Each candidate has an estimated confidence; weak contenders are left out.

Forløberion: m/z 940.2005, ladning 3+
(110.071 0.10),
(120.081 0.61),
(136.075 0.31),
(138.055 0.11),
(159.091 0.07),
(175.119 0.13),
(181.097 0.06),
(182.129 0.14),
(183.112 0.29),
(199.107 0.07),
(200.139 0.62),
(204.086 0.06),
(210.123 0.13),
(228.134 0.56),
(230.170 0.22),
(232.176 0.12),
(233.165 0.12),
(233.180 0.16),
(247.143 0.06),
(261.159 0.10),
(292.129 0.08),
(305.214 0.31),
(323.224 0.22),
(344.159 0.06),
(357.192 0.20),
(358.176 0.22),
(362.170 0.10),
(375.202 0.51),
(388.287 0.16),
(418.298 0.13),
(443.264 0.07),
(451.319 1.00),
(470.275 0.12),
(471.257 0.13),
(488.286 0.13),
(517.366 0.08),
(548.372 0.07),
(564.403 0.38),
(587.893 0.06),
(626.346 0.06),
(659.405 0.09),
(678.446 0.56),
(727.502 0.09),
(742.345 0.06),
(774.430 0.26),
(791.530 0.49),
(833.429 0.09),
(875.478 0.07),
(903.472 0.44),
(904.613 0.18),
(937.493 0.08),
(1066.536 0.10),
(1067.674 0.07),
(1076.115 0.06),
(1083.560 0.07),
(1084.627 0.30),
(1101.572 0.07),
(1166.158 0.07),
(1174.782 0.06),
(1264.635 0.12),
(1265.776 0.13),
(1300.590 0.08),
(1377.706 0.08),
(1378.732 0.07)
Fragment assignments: 451.319 -> y1 +K(tmtpro); 564.403 -> y2 +I; 678.446 -> y3 +N; 791.530 -> y4 +L; 904.613 -> y5 +I; 1067.674 -> y6 +Y; 1265.776 -> y8 +PT; 1084.627 -> y13(2+); 1166.158 -> y14(2+) +Y; 228.134 -> b2 +QV; 375.202 -> b3 +F; 488.286 -> b4 +L; 1076.115 -> y13-NH3(2+); 210.123 -> b2-H2O; 357.192 -> b3-H2O; 358.176 -> b3-NH3; 470.275 -> b4-H2O; 471.257 -> b4-NH3; 200.139 -> a2; 181.097 -> int PT-H2O; 199.107 -> int PT; 233.165 -> int FL-CO; 247.143 -> int VF; 261.159 -> int FL; 344.159 -> int PTY-H2O; 362.170 -> int PTY; 659.405 -> int PEK(tmtpro); 774.430 -> int PEK(tmtpro)D; 903.472 -> int PEK(tmtpro)DE; 120.081 -> imm F; 136.075 -> imm Y; 305.214 -> whole tag
Candidate peptides: {"QVFLYPEK(tmtpro)DEPTYILNIK(tmtpro)": 0.99}
Modifications: a TMTpro tag on K8 and a TMTpro tag on K18 | Formula: C121[13C]14H210N24[15N]4O36 | Theoretical neutral mass: 2817.5814 Da | Share of listed intensity explained: 72% | Bond coverage: 11 of 17 | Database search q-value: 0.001 | Organism: Homo sapiens | Neutral mass: 2817.580 Da

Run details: The analysed material came from Homo sapiens. Protease used: trypsin. Acquisition: HCD on Orbitrap Exploris 480.